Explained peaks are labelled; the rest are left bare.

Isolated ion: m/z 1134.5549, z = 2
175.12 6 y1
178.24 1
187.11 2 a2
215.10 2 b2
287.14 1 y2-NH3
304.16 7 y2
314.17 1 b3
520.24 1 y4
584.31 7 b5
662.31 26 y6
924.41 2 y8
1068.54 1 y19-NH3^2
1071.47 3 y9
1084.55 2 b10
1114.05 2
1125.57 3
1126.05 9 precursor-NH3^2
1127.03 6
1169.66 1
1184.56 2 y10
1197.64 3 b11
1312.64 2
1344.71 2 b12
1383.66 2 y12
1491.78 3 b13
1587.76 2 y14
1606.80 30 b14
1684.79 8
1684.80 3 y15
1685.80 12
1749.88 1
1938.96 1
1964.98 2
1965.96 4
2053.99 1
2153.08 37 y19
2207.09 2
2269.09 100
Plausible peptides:
- DVVNRPGFAQLFFDAASEER [0.99]
Chemical formula: C101H150N28O32
Theoretical neutral mass: 2267.0971 Da
Error: -0.8 ppm
Bond coverage: 14 of 19
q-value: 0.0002
From protein: Ferritin heavy chain (Fer1HCH, A0A7E5WTY7)
Location: 69-88
Taxon: Trichoplusia ni
Observed mass: 2267.095 Da
Order not fixed by the main ion series: N4-R5, G7-F8, A9-Q10, S17-E18

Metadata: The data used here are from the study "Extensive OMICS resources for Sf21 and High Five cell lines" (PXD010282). The study's record names Spodoptera frugiperda and Trichoplusia ni. Conditions of this sample: strain: High Five; material: cells; extract: tryptic peptides, high pH reversed-phase prefractionated; method: MaxQuant Andromeda peak list, HCD FTMS. The sample was digested using trypsin. Processing: isotope clusters collapsed and converted to charge 1; other peaks left as measured.